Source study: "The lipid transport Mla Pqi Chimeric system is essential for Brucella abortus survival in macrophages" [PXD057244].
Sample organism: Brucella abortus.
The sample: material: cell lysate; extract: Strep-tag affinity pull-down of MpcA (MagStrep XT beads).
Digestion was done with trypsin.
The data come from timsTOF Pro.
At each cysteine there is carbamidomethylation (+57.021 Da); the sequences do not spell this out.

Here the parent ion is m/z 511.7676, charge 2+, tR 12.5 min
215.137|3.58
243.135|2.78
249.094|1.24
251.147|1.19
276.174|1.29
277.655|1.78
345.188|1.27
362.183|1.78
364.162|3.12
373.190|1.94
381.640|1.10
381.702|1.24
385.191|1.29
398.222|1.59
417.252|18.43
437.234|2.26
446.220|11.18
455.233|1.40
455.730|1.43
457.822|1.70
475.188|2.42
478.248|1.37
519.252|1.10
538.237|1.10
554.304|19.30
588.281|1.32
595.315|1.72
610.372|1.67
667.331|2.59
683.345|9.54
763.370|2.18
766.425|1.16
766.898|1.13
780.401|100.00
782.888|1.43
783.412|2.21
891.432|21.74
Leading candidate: IEPEHIER [secure, 99%]
Chemical formula: C44H71N13O15 | Intensity explained: 85% | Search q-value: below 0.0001 | Species: Brucella abortus | Precursor neutral mass: 1021.521 Da
Fragment assignments:
* 780.401 = y6
* 891.432 = y7-H2O
* 554.304 = y4
* 417.252 = y3
* 446.220 = y7-H2O^2
* 683.345 = y5
* 215.137 = a2
* 364.162 = int PEH
* 243.135 = b2
* 763.370 = y6-NH3
* 277.655 = y4^2
* 455.233 = y7^2
* 588.281 = b5-H2O
* 381.702 = y6-H2O^2